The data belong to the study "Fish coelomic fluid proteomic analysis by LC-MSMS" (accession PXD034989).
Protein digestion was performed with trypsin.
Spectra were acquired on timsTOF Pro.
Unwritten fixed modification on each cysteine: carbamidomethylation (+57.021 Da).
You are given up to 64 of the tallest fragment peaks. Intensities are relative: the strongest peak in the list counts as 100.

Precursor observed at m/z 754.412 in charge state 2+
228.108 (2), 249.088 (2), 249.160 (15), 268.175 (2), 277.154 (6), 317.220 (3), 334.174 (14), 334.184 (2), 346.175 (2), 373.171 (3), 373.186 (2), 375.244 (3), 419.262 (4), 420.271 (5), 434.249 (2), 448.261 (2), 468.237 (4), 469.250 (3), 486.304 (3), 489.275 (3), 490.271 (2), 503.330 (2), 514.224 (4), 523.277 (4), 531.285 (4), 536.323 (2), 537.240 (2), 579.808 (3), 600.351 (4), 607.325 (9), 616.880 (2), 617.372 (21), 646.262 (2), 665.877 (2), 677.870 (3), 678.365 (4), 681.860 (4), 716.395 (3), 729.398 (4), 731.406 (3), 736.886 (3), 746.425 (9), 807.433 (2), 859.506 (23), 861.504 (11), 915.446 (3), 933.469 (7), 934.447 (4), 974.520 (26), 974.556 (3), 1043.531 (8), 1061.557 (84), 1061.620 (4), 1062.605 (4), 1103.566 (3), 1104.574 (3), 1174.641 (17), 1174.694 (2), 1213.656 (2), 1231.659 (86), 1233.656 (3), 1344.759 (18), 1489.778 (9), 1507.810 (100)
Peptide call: YIGISDLENSLRK, probability 0.99
Modifications: none | Matched intensity: 76% | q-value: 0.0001
Fragment ions:
228.108 2 ?
249.088 2 ?
249.160 15 a2
268.175 2 ?
277.154 6 b2
317.220 3 ?
334.174 14 b3
334.184 2 ?
346.175 2 ?
373.171 3 int. GISD
373.186 2 ?
375.244 3 ?
419.262 4 ?
420.271 5 ?
434.249 2 ?
448.261 2 ?
468.237 4 ?
469.250 3 ?
486.304 3 y4-17
489.275 3 ?
490.271 2 ?
503.330 2 y4
514.224 4 ?
523.277 4 ?
531.285 4 y9^2
536.323 2 ?
537.240 2 ?
579.808 3 ?
600.351 4 y5-17
607.325 9 y11-18^2
616.880 2 ?
617.372 21 y5
646.262 2 ?
665.877 2 ?
677.870 3 ?
678.365 4 ?
681.860 4 ?
716.395 3 ?
729.398 4 y6-17
731.406 3 ?
736.886 3 ?
746.425 9 y6
807.433 2 ?
859.506 23 y7
861.504 11 ?
915.446 3 ?
933.469 7 ?
934.447 4 ?
974.520 26 y8
974.556 3 ?
1043.531 8 y9-18
1061.557 84 y9
1061.620 4 ?
1062.605 4 ?
1103.566 3 ?
1104.574 3 ?
1174.641 17 y10
1174.694 2 ?
1213.656 2 y11-18
1231.659 86 y11
1233.656 3 ?
1344.759 18 y12
1489.778 9 ?
1507.810 100 p